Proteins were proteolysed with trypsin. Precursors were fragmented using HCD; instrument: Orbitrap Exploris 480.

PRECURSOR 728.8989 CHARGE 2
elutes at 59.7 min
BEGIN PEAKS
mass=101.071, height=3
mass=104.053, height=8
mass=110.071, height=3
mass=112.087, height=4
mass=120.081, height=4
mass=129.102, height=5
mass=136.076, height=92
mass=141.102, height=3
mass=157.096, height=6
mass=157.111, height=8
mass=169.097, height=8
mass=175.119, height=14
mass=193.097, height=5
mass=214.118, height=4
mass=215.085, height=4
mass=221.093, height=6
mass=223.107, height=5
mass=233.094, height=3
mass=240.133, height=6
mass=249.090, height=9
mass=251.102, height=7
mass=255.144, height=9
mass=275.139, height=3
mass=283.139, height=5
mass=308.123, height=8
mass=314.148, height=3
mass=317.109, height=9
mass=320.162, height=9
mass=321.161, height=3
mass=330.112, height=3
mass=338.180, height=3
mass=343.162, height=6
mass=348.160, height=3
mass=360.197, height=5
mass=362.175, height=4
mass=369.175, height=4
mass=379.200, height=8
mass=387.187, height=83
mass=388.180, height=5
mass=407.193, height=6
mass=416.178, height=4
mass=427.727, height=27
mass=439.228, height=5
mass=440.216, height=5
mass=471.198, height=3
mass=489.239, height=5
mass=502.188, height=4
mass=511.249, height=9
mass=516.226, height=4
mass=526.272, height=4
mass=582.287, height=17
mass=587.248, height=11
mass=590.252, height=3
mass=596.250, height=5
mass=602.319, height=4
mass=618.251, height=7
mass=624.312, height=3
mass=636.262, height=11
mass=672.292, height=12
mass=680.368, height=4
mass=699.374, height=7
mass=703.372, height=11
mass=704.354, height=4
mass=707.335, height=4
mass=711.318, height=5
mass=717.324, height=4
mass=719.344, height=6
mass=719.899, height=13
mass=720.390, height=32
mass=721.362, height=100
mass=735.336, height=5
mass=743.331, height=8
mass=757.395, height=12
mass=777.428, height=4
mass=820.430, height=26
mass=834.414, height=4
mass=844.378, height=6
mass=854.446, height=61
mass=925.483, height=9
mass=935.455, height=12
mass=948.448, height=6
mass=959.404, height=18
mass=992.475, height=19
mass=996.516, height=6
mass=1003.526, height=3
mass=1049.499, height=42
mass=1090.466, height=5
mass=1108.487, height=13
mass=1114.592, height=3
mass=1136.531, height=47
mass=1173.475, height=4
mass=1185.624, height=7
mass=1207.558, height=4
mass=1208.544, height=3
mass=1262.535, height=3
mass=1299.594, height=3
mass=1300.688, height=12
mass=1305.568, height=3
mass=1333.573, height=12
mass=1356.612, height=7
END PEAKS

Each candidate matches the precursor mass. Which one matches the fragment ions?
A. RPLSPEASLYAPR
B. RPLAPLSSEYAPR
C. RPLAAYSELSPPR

A (RPLSPEASLYAPR). In terms of matched b and y ions, the counts are 8 for A, 5 for B and 4 for C.

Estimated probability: 99%
Labelled peaks:
136.076: Y immonium
720.390: p-NH3 2+
820.430: b8-H2O
175.119: y1
719.899: p-H2O 2+
1300.688: y12
255.144: y2-NH3
1185.624: b11
489.239: y4-NH3
602.319: y11 2+
680.368: b6
112.087: R-NH3 immonium
777.428: y7
1114.592: b10
1003.526: y9
Apparently also in the isolation window: VGYSGGDVPNATYR (2+, m/z 728.35): b2 157.096, b3 320.162, y2 338.180, b4 407.193, y3 439.228, y5 624.312, b7 636.262, y6 721.362, y8 935.455, y9 992.475, y10 1049.499, y11 1136.531, y12 1299.594, y13 1356.612